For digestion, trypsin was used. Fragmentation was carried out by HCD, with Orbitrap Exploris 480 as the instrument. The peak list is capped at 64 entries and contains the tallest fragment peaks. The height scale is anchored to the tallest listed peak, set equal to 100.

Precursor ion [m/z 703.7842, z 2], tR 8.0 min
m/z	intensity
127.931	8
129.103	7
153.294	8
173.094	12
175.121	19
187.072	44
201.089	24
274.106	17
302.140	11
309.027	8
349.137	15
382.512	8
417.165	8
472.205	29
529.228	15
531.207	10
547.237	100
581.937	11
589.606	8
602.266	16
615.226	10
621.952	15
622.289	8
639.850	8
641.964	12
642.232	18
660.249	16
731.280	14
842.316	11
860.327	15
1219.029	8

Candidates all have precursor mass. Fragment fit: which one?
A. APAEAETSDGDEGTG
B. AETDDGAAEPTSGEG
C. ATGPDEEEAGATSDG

It's B: AETDDGAAEPTSGEG.

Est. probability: 99%
Interpreted peaks: 173.094 a2, 187.072 y2-H2O, 201.089 b2, 274.106 SGE internal, 302.140 b3, 349.137 y4, 417.165 b4, 472.205 PTSGE internal, 529.228 y6-H2O, 547.237 y6, 642.232 b7-H2O, 660.249 b7, 731.280 b8, 842.316 b9-H2O, 860.327 b9